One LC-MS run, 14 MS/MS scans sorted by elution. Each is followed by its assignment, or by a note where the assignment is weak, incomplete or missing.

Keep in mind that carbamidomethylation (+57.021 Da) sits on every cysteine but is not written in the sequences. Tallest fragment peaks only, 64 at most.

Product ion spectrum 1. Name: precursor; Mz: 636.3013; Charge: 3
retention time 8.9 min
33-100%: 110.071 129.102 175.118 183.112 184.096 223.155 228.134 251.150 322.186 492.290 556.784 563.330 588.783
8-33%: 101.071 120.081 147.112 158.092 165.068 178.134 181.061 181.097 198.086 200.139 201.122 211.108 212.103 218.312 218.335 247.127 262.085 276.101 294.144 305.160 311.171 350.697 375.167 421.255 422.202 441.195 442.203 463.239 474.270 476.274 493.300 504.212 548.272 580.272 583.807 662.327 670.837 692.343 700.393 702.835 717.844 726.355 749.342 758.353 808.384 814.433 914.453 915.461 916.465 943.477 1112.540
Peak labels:
101.07	imm Q
110.07	imm H
120.08	imm F
158.09	y1-NH3
175.12	y1
200.14	a2
211.11	b2-NH3
228.13	b2
305.16	y2-NH3
311.17	b3-CH4SO
322.19	y2
350.70	y6++
375.17	b3
421.26	y3
463.24	y8-NH3++
492.29	y4
504.21	internal M[+15.9949]QK[+100.0160]
556.78	y10-CH4SO++
563.33	y5
580.27	y10-NH3++
588.78	y10++
670.84	y11-CH4SO++
700.39	y6
702.84	y11++
758.35	y12-NH3++
814.43	y7
Peptide matches:
1. LNM[+15.9949]QK[+100.0160]SM[+15.9949]QNHAAVFR (high)
Elemental formula: C79H127N25O26S2; Error: -0.3 ppm; Backbone bonds with an ion: 11 of 14; Protein's organism: Mus musculus; Residues whose order the peaks leave open: L1-N2, S6-Q8

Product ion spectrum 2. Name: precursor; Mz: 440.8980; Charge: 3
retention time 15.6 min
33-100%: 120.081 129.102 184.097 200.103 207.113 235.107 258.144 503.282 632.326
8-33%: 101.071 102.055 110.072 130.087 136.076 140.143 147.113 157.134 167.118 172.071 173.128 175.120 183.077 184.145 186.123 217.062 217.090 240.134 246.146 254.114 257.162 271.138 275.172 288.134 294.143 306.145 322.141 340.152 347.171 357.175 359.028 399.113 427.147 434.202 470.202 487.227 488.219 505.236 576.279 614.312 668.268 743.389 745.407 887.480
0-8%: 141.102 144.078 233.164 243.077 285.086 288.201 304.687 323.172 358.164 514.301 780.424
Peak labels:
101.07	imm Q
102.06	imm E
120.08	imm F
129.10	y1-H2O
130.09	y1-NH3
147.11	y1
200.10	internal AQ
207.11	a2
235.11	b2
257.16	y2-H2O
258.14	y2-NH3
271.14	internal AQA
275.17	y2
288.13	b3-H2O
306.15	b3
347.17	internal FAQ
357.18	internal K[+100.0160]Q
434.20	b4
487.23	b5-H2O
488.22	b5-NH3
503.28	y3
505.24	b5
576.28	b6
614.31	y4-H2O
632.33	y4
745.41	y5
887.48	y7
Peptide matches:
1. SFAQAAIEK[+100.0160]QK (high)
Elemental formula: C58H93N15O20; Error: +0.0 ppm; Backbone bonds with an ion: 9 of 10; Protein's organism: Mus musculus; Residues whose order the peaks leave open: S1-F2

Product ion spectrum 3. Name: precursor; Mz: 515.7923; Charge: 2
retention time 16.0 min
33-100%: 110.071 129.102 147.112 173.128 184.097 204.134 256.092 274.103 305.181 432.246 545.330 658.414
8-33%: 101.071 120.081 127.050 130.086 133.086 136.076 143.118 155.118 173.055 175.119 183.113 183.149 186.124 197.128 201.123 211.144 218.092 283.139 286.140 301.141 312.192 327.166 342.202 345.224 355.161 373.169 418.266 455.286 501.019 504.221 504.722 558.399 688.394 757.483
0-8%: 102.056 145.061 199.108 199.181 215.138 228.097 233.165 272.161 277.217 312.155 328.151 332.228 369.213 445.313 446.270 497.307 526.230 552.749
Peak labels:
129.10	y1-H2O
130.09	y1-NH3
145.06	a2
147.11	y1
173.06	b2
186.12	y2-H2O
204.13	y2
256.09	b3-H2O
274.10	b3
355.16	b4-H2O
373.17	b4
432.25	y3
455.29	internal LLK[+100.0160]
545.33	y4
658.41	y5
757.48	y6
Peptide matches:
1. GDTVLLK[+100.0160]GK (high)
Elemental formula: C45H79N11O16; Error: -0.6 ppm; Backbone bonds with an ion: 7 of 8; Protein's organism: Mus musculus; Residues whose order the peaks leave open: G1-D2

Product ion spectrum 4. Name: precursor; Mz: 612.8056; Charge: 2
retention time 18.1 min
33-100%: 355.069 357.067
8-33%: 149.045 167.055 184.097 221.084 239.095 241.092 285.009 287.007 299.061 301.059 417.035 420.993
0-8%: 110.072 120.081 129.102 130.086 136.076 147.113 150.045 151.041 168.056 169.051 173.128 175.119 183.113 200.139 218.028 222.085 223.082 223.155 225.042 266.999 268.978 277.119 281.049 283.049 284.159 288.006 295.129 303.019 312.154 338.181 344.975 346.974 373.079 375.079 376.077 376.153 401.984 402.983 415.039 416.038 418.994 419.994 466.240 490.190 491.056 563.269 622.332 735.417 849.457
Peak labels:
136.08	imm Y
175.12	y1
312.15	b2-CH4SO
338.18	y2
376.15	b2
466.24	y4
622.33	y6
735.42	y7
849.46	y8
Peptide matches:
1. K[+100.0160]M[+15.9949]NLGVGAYR (fairly high)
Elemental formula: C52H85N15O17S; Error: -0.2 ppm; Backbone bonds with an ion: 6 of 9; Protein's organism: Mus musculus; Residues whose order the peaks leave open: K1-M2, G5-V6, G7-A8

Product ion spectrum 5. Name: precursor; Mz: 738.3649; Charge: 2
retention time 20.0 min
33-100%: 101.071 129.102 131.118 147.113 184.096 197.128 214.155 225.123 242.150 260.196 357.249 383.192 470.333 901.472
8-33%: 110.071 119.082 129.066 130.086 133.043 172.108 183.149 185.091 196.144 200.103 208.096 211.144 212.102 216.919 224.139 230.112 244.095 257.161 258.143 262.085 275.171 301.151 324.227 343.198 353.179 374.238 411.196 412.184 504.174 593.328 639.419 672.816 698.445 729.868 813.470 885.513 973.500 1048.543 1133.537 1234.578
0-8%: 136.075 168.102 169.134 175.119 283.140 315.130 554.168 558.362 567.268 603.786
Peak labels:
101.07	imm Q
129.10	y1-H2O
130.09	y1-NH3
133.04	imm C(cam)
147.11	y1
214.16	a2
224.14	b2-H2O
225.12	b2-NH3
242.15	b2
260.20	y2
324.23	internal PLL
343.20	b3
470.33	y4
504.17	internal CDK[+100.0160]
567.27	y8++
672.82	y10-H2O++
698.45	y5
813.47	y6
973.50	y7
1133.54	y8
1234.58	y9
Peptide matches:
1. LQTCCDK[+100.0160]PLLK (high)
Elemental formula: C62H106N16O21S2; Error: -0.5 ppm; Backbone bonds with an ion: 8 of 10; Protein's organism: Mus musculus; Residues whose order the peaks leave open: L1-Q2, P8-L9

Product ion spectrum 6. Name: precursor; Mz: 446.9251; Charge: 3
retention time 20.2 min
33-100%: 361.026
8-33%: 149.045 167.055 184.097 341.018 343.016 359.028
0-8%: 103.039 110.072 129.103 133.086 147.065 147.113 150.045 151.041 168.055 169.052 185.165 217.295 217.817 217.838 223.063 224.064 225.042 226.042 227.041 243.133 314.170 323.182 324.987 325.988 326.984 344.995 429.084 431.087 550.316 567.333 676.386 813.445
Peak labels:
110.07	imm H
129.10	y1-H2O
147.11	y1
185.17	a2
676.39	y5
813.45	y6
Peptide matches:
1. VLEALHSIK[+100.0160]TK (fairly high)
Elemental formula: C60H103N15O19; Error: -1.5 ppm; Backbone bonds with an ion: 3 of 10; Protein's organism: Mus musculus; Residues whose order the peaks leave open: V1-L5, S7-T10

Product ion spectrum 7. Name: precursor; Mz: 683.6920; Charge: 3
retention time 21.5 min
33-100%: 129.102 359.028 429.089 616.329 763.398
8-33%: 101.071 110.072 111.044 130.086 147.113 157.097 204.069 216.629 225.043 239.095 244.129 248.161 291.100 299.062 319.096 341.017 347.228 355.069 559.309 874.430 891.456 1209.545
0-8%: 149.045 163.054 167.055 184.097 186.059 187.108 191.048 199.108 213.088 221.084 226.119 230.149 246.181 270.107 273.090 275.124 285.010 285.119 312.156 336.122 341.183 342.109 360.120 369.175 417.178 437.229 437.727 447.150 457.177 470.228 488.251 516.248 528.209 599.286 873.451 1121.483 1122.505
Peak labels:
110.07	imm H
275.12	b2
Peptide matches:
1. HHIHTK[+100.0160]NVEHIIDSLR (low)

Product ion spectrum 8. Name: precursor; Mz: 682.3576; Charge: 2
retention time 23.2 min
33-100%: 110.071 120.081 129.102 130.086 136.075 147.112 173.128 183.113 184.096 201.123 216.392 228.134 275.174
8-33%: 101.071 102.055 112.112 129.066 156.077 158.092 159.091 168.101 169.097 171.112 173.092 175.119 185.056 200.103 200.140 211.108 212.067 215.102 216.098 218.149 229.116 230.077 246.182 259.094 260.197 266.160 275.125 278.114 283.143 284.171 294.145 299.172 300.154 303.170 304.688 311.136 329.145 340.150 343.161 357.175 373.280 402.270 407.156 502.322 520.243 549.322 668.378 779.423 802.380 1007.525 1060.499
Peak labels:
102.06	imm E
129.10	y1-H2O
130.09	y1-NH3
136.08	imm Y
147.11	y1
200.14	a2
211.11	b2-NH3
228.13	b2
260.20	y2
340.15	b3-NH3
357.18	b3
373.28	y3
407.16	internal NYE
502.32	y4
779.42	y6
Peptide matches:
1. LNEK[+100.0160]NYELLK (high)
Elemental formula: C61H98N14O21; Error: -1.8 ppm; Backbone bonds with an ion: 7 of 9; Protein's organism: Mus musculus; Residues whose order the peaks leave open: L1-N2, N5-Y6

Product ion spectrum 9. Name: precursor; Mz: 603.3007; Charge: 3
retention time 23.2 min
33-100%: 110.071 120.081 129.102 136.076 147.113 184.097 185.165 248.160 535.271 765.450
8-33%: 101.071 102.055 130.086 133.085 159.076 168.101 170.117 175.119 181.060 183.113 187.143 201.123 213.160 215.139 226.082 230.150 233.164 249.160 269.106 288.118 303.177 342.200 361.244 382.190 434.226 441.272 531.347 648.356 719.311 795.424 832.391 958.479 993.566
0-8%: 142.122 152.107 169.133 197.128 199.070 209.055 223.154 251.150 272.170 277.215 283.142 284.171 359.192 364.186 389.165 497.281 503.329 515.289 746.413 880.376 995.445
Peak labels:
101.07	imm Q
102.06	a1
110.07	imm H
120.08	imm F
129.10	y1-H2O
130.09	y1-NH3
136.08	imm Y
147.11	y1
159.08	internal TG
187.14	internal IT-CO
197.13	internal IT-H2O
215.14	internal IT
223.15	internal HI-CO
226.08	b2-H2O
230.15	y2-H2O
248.16	y2
251.15	internal HI
288.12	internal TGE
359.19	y3-H2O
389.17	internal TGET
434.23	y4
535.27	y5
648.36	y6
719.31	b5-H2O
795.42	y7
832.39	b6-H2O
958.48	y8
Peptide matches:
1. ENQK[+100.0160]HIYFITGETK (high)
Elemental formula: C81H122N20O27; Error: +0.8 ppm; Backbone bonds with an ion: 7 of 13; Protein's organism: Mus musculus; Residues whose order the peaks leave open: E1-I6, G11-E12

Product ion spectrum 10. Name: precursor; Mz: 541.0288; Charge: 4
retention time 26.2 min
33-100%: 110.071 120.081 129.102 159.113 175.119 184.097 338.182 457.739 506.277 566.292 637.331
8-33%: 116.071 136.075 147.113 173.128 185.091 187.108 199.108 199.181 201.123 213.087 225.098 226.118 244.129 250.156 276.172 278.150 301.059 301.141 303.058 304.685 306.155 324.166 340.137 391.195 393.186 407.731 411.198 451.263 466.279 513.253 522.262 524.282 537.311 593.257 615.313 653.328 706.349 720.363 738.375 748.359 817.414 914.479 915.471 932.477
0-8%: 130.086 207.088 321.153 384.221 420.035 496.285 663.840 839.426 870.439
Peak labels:
110.07	imm H
120.08	imm F
136.08	imm Y
159.11	a2
173.13	internal SL-CO
175.12	y1
185.09	internal DP-CO
187.11	b2
199.11	internal PT
201.12	internal SL
207.09	internal HS-H2O
213.09	internal DP
225.10	internal HS
244.13	internal KD
276.17	internal FK
306.16	b3-H2O
321.15	y2-NH3
324.17	b3
338.18	y2
391.20	internal DFK
393.19	b4-H2O
411.20	b4
451.26	internal HSLI
457.74	y7-H2O++
496.29	a5
506.28	b5-H2O
524.28	b5
566.29	y3
615.31	b11++
637.33	y4
653.33	y10-NH3++
663.84	b12++
720.36	y5-H2O
738.38	y5
817.41	y6-H2O
839.43	b8
914.48	y7-H2O
932.48	y7
Peptide matches:
1. SVHSLISDFKDPPTAK[+100.0160]YR (high)
Elemental formula: C97H149N25O31; Error: +0.4 ppm; Backbone bonds with an ion: 12 of 17; Protein's organism: Mus musculus; Residues whose order the peaks leave open: S1-V2, I6-D8, F9-D11

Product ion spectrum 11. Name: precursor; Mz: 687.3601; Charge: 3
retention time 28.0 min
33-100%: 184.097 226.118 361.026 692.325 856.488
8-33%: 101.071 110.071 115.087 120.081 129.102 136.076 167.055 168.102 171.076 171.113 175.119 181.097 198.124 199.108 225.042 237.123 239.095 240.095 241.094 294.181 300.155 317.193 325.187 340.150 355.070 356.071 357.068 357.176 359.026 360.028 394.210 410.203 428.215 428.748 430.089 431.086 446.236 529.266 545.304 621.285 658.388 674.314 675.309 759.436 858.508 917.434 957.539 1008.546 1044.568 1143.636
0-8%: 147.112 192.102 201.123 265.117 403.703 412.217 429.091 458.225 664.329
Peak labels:
101.07	imm Q
136.08	imm Y
175.12	y1
237.12	a2
265.12	b2
300.16	internal TPT
317.19	y3
325.19	internal PQV
412.22	internal PQVS
428.22	internal QK[+100.0160]A
428.75	y8++
446.24	y4
458.23	internal TQK[+100.0160]
545.30	y5
621.29	b4
658.39	y6
664.33	a5
674.31	b5-H2O
692.33	b5
759.44	y7
856.49	y8
917.43	b7
957.54	y9
1044.57	y10
1143.64	y11
Peptide matches:
1. YTQK[+100.0160]APQVSTPTLVEAAR (high)
Elemental formula: C90H146N24O31; Error: -0.1 ppm; Backbone bonds with an ion: 13 of 17; Protein's organism: Mus musculus; Residues whose order the peaks leave open: Y1-T2, Q3-K4, P6-Q7

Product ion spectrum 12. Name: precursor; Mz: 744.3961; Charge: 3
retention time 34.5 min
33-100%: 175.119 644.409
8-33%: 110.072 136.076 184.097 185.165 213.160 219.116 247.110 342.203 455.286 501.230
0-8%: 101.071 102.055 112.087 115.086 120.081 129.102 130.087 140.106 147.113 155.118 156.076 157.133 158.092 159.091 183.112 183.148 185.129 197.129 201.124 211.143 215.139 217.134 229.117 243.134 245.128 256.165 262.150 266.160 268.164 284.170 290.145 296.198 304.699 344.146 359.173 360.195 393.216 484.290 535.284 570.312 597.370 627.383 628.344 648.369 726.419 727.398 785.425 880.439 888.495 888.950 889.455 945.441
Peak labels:
101.07	imm Q
102.06	imm E
110.07	imm H
120.08	imm F
129.10	y1-H2O
130.09	y1-NH3
136.08	imm Y
147.11	y1
185.17	a2
213.16	b2
266.16	y2-H2O
284.17	y2
342.20	b3
359.17	internal PFN
455.29	b4
484.29	y4
597.37	y5
880.44	y14-NH3++
888.50	y7
888.95	y14++
889.46	y14++ 13C
Peptide matches:
1. IVEIPFNSTNK[+100.0160]YQLSIHK (fairly high)
Elemental formula: C102H159N25O31; Error: +1.4 ppm; Backbone bonds with an ion: 8 of 17; Protein's organism: Mus musculus; Residues whose order the peaks leave open: I1-V2, P5-K11, Y12-Q13, S15-I16

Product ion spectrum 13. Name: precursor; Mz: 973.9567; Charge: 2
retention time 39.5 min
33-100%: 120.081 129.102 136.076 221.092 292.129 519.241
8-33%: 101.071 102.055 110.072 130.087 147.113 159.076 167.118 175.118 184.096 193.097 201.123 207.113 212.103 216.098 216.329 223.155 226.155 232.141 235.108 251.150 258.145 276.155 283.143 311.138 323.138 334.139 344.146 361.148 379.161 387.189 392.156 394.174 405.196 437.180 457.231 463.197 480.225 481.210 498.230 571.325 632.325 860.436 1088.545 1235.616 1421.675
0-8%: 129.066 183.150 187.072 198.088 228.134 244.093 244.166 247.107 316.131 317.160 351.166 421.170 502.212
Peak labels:
101.07	internal GA-CO
102.06	imm E
120.08	imm F
129.07	internal GA
129.10	y1-H2O
130.09	y1-NH3
136.08	imm Y
147.11	y1
159.08	internal AS
187.07	internal GE
193.10	a2
198.09	internal GAS-H2O
207.11	internal SF-CO
216.10	internal GAS
221.09	b2
228.13	internal LN
235.11	internal SF
244.09	internal NE
258.15	y2-H2O
276.16	y2
292.13	b3
316.13	internal FGE-H2O
334.14	internal FGE
344.15	internal DK[+100.0160]
351.17	a4
361.15	b4-H2O
379.16	b4
387.19	y3-H2O
405.20	y3
421.17	internal SFGE
457.23	internal IDK[+100.0160]
481.21	internal FGEF
502.21	y4-NH3
519.24	y4
632.33	y5
860.44	y6
1088.55	y8
1235.62	y9
1421.68	y11
Peptide matches:
1. YGASFGEFIDK[+100.0160]LNEEK (high)
Elemental formula: C88H127N19O31; Error: +2.2 ppm; Backbone bonds with an ion: 12 of 15; Protein's organism: Mus musculus; Residues whose order the peaks leave open: Y1-G2, G6-E7, I9-D10

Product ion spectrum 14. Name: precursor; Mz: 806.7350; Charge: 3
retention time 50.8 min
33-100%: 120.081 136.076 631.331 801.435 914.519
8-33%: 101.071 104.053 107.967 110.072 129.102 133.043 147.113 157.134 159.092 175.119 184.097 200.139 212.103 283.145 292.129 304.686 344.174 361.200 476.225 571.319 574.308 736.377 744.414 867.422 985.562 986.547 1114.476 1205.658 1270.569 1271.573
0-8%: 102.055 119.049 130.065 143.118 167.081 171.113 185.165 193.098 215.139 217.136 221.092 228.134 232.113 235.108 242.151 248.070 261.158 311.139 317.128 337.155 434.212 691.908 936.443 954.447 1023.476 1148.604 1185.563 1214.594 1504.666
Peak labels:
104.05	imm M
120.08	imm F
133.04	imm C(cam)
136.08	imm Y
143.12	internal IG-CO
159.09	imm W
171.11	internal IG
175.12	y1
193.10	internal GY-CO
221.09	internal GY
228.13	internal GLG
235.11	internal YA
242.15	internal AIG
248.07	internal SC
261.16	internal FL
292.13	internal GYA
317.13	internal CVG
344.17	b3-NH3
361.20	b3
434.21	b7++
476.23	b4
574.31	y4
631.33	y5
736.38	b6
744.41	y6
801.44	y7
867.42	b7
914.52	y8
936.44	b8-H2O
954.45	b8
985.56	y9
1114.48	b9
1270.57	b11
1271.57	b11 13C
1504.67	b13
Peptide matches:
1. GRFDFLMSCVGYAIGLGNVWR (high)
Elemental formula: C110H164N30O28S2; Error: +2.4 ppm; Backbone bonds with an ion: 14 of 20; Residues whose order the peaks leave open: G1-F3, F5-L6, V10-G11, N18-W20

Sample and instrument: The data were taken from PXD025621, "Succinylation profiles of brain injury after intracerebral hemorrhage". The specimen is from Mus musculus. Sample details: strain: C57BL/6; material: brain tissue; treatment: sham (saline injection); time: 3 days after surgery; extract: succinyllysine-enriched peptides. The protein sample was treated with trypsin for digestion. MS instrument: Q Exactive HF | fragmentation: HCD.